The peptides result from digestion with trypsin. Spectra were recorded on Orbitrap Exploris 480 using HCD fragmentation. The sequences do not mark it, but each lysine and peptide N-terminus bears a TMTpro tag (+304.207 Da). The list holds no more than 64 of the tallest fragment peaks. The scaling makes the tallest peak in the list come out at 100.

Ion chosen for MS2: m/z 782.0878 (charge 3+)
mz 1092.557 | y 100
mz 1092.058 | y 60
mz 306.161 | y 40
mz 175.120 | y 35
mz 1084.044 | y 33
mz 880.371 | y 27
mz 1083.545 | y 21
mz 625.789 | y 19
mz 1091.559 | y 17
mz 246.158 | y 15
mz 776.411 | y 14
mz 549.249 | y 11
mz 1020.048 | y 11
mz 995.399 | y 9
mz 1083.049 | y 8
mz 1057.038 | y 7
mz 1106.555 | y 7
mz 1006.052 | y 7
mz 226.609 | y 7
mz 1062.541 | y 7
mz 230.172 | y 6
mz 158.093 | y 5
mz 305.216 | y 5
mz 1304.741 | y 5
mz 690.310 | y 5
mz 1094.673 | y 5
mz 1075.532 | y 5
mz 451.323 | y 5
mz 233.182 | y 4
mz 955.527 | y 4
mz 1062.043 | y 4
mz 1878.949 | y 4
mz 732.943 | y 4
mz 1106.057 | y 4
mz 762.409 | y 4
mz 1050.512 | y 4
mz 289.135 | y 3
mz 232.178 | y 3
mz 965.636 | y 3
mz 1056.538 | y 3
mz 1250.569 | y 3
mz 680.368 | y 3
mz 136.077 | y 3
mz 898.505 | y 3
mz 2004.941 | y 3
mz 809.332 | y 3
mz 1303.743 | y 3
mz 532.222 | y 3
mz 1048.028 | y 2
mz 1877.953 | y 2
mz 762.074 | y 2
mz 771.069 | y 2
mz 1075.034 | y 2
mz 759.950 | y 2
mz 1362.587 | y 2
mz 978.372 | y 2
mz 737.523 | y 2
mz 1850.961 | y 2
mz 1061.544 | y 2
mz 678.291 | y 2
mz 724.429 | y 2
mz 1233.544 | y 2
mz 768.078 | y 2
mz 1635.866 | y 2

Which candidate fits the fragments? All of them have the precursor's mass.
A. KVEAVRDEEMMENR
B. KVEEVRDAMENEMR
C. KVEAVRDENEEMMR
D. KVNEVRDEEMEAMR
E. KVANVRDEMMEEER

Choice B, KVEEVRDAMENEMR.

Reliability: 99%
Explained peaks: 306.161: y2; 175.120: y1; 880.371: y7; 625.789: y10(2+); 776.411: p-NH3(3+); 549.249: y4; 1020.048: b12(2+); 995.399: y8; 158.093: y1-NH3; 305.216: whole tag; 690.310: y11(2+); 1094.673: b4; 955.527: b11(2+); 732.943: b7(2+); 289.135: y2-NH3; 965.636: b3; 1250.569: y10; 898.505: b10(2+); 809.332: y6; 532.222: y4-NH3; 759.950: b8-NH3(2+); 1362.587: y11-NH3; 978.372: y8-NH3; 737.523: b1; 678.291: y5; 724.429: b7-NH3(2+); 1233.544: y10-NH3